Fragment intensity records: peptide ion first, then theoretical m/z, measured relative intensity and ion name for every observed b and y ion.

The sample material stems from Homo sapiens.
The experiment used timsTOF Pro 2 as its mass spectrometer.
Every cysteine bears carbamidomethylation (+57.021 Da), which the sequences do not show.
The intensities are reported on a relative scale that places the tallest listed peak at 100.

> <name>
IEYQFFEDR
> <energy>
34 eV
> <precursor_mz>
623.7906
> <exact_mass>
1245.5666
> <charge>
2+
peak_mz,Relative intensity,assignment
243.134,8,b2
290.146,12,y2
406.197,6,b3
419.188,23,y3
534.256,7,b4
566.257,23,y4
681.324,4,b5
713.325,100,y5
841.384,56,y6
1004.447,61,y7
1072.462,6,b8
1133.490,16,y8

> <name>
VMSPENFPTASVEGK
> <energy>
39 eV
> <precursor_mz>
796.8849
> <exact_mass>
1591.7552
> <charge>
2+
peak_mz,Relative intensity,assignment
318.148,96,b3
519.277,84,y5
658.286,57,b6
788.415,100,y8
805.355,40,b7
935.483,50,y9
1049.526,56,y10
1178.569,31,y11

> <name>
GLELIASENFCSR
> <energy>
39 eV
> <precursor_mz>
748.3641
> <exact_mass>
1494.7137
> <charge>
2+
peak_mz,Relative intensity,assignment
413.239,100,b4
569.250,72,y4
813.435,76,b8
899.368,94,y7
970.405,96,y8
1074.547,98,b10
1083.489,99,y9

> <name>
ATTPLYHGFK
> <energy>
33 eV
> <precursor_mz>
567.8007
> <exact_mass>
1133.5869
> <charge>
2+
peak_mz,Relative intensity,assignment
294.181,19,y2
351.203,31,y3
371.193,21,b4
484.277,75,b5
488.262,64,y4
651.325,64,y5
764.409,33,y6
784.399,3,b7
841.420,54,b8
861.462,100,y7
962.509,43,y8

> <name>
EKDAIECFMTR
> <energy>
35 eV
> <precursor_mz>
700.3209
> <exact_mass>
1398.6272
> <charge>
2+
peak_mz,Relative intensity,assignment
258.145,70,b2
373.172,89,b3
554.276,100,y4
557.293,72,b5
714.306,38,y5
843.349,75,y6
956.433,51,y7
1027.470,61,y8
1124.475,64,b9
1142.497,82,y9